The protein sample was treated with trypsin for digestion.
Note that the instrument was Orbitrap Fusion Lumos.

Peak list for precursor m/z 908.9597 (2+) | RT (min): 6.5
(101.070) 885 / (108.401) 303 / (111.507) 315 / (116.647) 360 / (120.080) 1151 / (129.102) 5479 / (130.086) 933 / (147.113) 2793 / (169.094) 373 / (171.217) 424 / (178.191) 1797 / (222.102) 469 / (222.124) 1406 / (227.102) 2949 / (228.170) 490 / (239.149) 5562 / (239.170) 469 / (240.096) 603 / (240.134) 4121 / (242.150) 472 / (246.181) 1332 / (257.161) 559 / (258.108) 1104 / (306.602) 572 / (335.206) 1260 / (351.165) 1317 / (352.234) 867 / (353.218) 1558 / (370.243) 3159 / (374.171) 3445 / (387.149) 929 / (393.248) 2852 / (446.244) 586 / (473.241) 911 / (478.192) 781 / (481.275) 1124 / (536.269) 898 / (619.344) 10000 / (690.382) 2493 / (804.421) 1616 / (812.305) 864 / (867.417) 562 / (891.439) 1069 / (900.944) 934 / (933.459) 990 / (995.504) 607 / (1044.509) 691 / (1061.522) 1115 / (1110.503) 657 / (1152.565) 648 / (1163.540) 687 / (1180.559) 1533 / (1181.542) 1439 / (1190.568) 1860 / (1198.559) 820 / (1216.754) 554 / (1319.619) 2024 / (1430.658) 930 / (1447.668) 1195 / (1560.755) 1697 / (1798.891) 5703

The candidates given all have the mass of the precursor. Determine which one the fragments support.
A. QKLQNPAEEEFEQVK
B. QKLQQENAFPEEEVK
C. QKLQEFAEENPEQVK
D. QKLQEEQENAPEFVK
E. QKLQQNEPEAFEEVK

D
b and y ion matches: 7 for A, 7 for B, 8 for C, 15 for D and 7 for E.

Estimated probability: 0.99
Fragment matches: [(101.070, "a1"), (120.080, "immonium F"), (129.102, "y1-H2O"), (130.086, "y1-NH3"), (147.113, "y1"), (227.102, "int PE"), (228.170, "y2-H2O"), (239.149, "b2-H2O"), (240.096, "int QE-H2O"), (240.134, "b2-NH3"), (242.150, "int LQ"), (246.181, "y2"), (257.161, "b2"), (258.108, "int QE"), (352.234, "b3-H2O"), (353.218, "b3-NH3"), (370.243, "b3"), (374.171, "int PEF"), (387.149, "int QEE"), (393.248, "y3"), (473.241, "int PEFV"), (481.275, "b4-NH3"), (619.344, "y5"), (690.382, "y6"), (804.421, "y7"), (867.417, "b7-NH3"), (933.459, "y8"), (1044.509, "y9-NH3"), (1061.522, "y9"), (1110.503, "b9-NH3"), (1180.559, "b10-H2O"), (1181.542, "b10-NH3"), (1190.568, "y10"), (1198.559, "b10"), (1319.619, "y11"), (1430.658, "y12-NH3"), (1447.668, "y12"), (1560.755, "y13")]